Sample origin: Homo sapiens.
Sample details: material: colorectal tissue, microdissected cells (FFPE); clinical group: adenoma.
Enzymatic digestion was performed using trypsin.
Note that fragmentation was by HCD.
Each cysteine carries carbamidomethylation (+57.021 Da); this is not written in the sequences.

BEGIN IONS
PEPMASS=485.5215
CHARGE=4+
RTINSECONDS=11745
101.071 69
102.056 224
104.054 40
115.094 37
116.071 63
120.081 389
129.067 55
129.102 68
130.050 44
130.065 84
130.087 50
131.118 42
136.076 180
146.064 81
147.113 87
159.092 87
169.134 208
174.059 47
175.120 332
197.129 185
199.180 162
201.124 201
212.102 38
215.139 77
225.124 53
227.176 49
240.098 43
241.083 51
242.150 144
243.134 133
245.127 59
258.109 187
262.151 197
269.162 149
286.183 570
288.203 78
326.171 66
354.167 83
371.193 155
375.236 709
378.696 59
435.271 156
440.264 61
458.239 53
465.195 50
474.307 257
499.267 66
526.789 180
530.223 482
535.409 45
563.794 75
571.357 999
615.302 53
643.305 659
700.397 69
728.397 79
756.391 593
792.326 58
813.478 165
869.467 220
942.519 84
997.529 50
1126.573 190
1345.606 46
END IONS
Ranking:
1. DREEILLQELEPVISR, 0.99
Modifications: none
Elemental formula: C84H143N23O29
Error: +7.6 ppm
Explained intensity: 78%
Backbone bonds with an ion: 12 of 15
From protein: Torsin-2A (TOR2A, Q5JU69)
Protein positions: 218-233
Organism: Homo sapiens
Measured neutral mass: 1938.057 Da
Residues whose order the peaks leave open: D1-E4
Matched peaks:
* 101.071 = imm. Q
* 102.056 = imm. E
* 169.134 = PV-CO internal
* 175.120 = y1
* 197.129 = PV internal
* 199.180 = IL-CO internal
* 201.124 = IS internal
* 215.139 = EI-CO internal
* 225.124 = EI-H2O internal
* 227.176 = IL internal
* 240.098 = QE-H2O internal
* 242.150 = LQ internal
* 243.134 = EI internal
* 245.127 = y2-NH3
* 258.109 = QE internal
* 262.151 = y2
* 286.183 = y5²⁺
* 326.171 = EPV internal
* 371.193 = LQE internal
* 375.236 = y3
* 378.696 = b6²⁺
* 474.307 = y4
* 499.267 = b8²⁺
* 526.789 = y9-H2O²⁺
* 530.223 = b4
* 563.794 = b9²⁺
* 571.357 = y5
* 643.305 = b5
* 700.397 = y6
* 728.397 = a6
* 756.391 = b6
* 813.478 = y7
* 869.467 = b7
* 942.519 = y8
* 997.529 = b8
* 1126.573 = b9